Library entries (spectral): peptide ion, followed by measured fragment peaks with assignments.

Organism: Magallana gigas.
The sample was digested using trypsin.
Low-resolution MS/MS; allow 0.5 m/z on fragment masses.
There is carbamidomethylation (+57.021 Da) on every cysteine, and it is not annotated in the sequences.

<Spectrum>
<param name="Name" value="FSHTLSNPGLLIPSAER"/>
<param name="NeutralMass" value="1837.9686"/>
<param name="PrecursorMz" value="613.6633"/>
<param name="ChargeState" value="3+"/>
<moz>280.34 471.26 513.93 519.03 526.92 527.89 528.78 540.47 559.26 560.25 561.29 570.31 575.62 576.43 584.46 585.31 587.44 595.27 596.45 597.40 604.23 604.98 623.58 627.01 632.11 632.88 641.02 641.92 672.37 673.36 674.34 689.60 691.93 695.68 741.15 785.44 786.42 787.52 966.50 1167.54</moz>
<ab>0.046 0.024 0.030 0.039 0.039 0.220 0.026 0.021 1.000 0.250 0.038 0.020 0.132 0.082 0.666 0.075 0.073 0.017 0.026 0.019 0.027 0.085 0.024 0.095 0.407 0.179 0.976 0.189 0.142 0.062 0.016 0.018 0.017 0.019 0.018 0.098 0.046 0.032 0.041 0.022</ab>
<label>"y(5)^2" "b(9)^2" "" "" "y(10)^2" "b(10)^2" "" "" "y(5)" "y(5) isotope" "" "" "" "" "b(11)^2" "" "" "" "" "" "" "" "" "" "b(12)-H2O^2" "" "b(12)^2" "" "y(6)" "b(6)" "b(6) isotope" "" "" "" "" "y(7)" "y(7) isotope" "" "" "b(11)"</label>
</Spectrum>
Confidence in the match: 99%

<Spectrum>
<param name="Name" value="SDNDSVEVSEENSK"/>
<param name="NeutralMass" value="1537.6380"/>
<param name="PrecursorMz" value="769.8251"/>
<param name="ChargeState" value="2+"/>
<moz>477.36 583.28 598.36 600.21 601.28 606.33 618.28 668.71 693.37 694.35 706.52 717.15 725.25 729.35 730.40 731.31 734.57 737.18 740.31 747.26 749.83 750.84 751.60 752.48 753.50 754.38 760.64 761.44 792.41 793.38 811.43 828.31 829.35 830.42 846.45 921.42 922.43 933.39 1020.45 1107.53</moz>
<ab>0.125 0.119 0.170 0.196 0.113 0.195 0.167 0.138 1.000 0.289 0.107 0.323 0.096 0.093 0.122 0.105 0.093 0.154 0.109 0.248 0.176 0.116 0.257 0.604 0.092 0.094 0.583 0.241 0.391 0.164 0.115 0.160 0.215 0.094 0.245 0.723 0.266 0.097 0.208 0.189</ab>
<label>"y(4)" "" "" "b(6)-H2O" "" "y(5)" "b(6)" "" "y(6)" "y(6) isotope" "" "" "" "b(7)-H2O" "" "" "" "" "" "b(7)" "" "" "" "" "" "" "precursor-H2O^2" "" "y(7)" "y(7) isotope" "" "b(8)-H2O" "b(8)-NH3" "b(8)-NH3 isotope" "b(8)" "y(8)" "y(8) isotope" "b(9)" "y(9)" "y(10)"</label>
</Spectrum>
Confidence in the match: 99%